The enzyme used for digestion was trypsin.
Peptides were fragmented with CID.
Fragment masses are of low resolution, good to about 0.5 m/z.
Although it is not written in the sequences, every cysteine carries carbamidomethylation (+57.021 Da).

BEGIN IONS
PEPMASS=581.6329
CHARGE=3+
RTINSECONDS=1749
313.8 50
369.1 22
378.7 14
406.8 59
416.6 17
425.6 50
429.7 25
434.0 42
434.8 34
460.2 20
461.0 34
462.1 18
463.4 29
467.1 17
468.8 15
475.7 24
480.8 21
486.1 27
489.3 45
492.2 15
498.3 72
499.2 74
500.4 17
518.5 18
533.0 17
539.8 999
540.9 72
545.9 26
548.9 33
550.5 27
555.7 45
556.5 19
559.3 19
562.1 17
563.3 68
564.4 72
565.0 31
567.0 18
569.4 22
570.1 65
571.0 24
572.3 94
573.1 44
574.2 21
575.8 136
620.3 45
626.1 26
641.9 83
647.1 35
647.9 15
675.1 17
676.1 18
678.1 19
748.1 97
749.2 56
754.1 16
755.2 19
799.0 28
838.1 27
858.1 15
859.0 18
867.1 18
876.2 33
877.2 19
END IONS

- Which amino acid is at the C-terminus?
  The residue is lysine (K).

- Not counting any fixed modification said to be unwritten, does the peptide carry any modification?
  Negative.

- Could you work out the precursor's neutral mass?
  1741.877 Da, found by subtracting 1.00728 from the m/z and multiplying the difference by 3.

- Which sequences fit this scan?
    RKEPDQLQTADGWAK | 0.99

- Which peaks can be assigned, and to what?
  b7++ at 434.0, y4+ at 461.0, b9-H2O++ at 539.8, b5+ at 626.1, b11++ at 641.9, y6+ at 647.1, y7+ at 748.1, y7+ isotope at 749.2, y8+ at 876.2, y8+ isotope at 877.2

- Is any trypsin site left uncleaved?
  The number of missed sites is 2: after R1 and K2.

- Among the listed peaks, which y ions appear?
  y4, y6, y7 and y8.

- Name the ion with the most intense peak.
  The m/z 539.8 peak is b9-H2O++, meaning the first 9 residues (RKEPDQLQT), charge 2+ after loss of water.